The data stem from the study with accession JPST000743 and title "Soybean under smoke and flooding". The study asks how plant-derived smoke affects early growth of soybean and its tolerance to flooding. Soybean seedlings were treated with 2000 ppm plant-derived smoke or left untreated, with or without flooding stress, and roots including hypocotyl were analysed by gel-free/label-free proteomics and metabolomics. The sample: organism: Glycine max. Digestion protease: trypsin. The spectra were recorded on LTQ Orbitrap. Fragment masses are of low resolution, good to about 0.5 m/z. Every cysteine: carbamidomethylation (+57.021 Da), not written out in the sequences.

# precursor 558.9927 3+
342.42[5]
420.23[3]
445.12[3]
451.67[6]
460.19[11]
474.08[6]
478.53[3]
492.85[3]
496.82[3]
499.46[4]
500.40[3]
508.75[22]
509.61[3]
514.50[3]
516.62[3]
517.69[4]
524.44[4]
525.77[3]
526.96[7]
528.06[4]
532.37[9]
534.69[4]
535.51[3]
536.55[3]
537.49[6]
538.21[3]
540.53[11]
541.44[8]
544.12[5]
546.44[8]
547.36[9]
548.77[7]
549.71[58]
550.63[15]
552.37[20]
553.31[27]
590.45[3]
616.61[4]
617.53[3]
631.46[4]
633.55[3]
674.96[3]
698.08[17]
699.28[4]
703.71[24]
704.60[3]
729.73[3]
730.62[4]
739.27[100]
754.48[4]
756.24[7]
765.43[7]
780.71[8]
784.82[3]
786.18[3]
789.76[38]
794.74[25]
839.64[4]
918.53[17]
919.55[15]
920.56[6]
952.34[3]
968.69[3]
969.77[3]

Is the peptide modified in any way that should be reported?
No, none.

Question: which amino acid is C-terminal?
Lysine, K.

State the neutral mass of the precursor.
1673.956 Da, i.e. (m/z − 1.00728) × 3.

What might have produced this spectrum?
1. PTAGSLRPIVHGQTLK [0.99]

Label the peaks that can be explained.
739.27  y14²⁺
789.76  y15²⁺
553.31  prec-H2O³⁺
703.71  y13²⁺
546.44  y5

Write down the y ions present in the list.
y5, y13, y14 and y15.

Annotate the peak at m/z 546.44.
The ion observed at m/z 546.44 is y5. It represents the last 5 residues (GQTLK), charge 1+.